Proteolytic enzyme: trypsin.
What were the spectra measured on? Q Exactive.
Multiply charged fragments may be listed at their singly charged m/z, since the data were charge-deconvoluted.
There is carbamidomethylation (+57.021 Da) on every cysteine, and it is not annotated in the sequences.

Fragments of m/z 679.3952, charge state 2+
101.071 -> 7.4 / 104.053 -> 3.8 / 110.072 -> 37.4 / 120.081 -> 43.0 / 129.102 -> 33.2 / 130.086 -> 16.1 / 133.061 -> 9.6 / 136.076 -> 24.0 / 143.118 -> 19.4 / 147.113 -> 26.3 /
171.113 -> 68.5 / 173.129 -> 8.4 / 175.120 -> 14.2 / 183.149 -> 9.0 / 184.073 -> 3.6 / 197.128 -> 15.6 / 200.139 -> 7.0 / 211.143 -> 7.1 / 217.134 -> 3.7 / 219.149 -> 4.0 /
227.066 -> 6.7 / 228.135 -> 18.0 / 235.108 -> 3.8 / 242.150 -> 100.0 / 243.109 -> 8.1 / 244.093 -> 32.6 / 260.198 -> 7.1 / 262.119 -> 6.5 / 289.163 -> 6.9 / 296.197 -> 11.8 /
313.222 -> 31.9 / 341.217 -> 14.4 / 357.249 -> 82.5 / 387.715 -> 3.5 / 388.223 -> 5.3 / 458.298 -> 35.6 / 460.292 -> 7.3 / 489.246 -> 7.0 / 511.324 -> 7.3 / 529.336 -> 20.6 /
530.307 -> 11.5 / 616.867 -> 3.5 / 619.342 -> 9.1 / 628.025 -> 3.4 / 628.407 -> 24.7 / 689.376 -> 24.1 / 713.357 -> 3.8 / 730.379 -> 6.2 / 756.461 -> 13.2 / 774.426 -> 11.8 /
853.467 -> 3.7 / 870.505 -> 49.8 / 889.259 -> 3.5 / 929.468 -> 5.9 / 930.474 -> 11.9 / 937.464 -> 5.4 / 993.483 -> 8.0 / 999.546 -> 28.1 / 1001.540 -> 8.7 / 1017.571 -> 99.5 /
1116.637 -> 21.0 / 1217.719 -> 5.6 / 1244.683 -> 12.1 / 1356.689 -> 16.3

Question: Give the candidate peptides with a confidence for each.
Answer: LGAVFNQVATPLK (prob. 0.99)

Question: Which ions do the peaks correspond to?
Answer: 101.071 = immonium Q; 120.081 = immonium F; 129.102 = y1-H2O; 130.086 = y1-NH3; 143.118 = a2; 147.113 = y1; 171.113 = b2; 183.149 = internal PL-CO; 200.139 = internal QV-CO; 211.143 = internal PL; 228.135 = internal QV; 242.150 = b3; 243.109 = internal NQ; 260.198 = y2; 262.119 = internal FN; 313.222 = a4; 341.217 = b4; 357.249 = y3; 458.298 = y4; 489.246 = internal VFNQ; 511.324 = y5-H2O; 529.336 = y5; 628.407 = y6; 713.357 = b7-NH3; 756.461 = y7; 870.505 = y8; 1001.540 = b10; 1017.571 = y9; 1116.637 = y10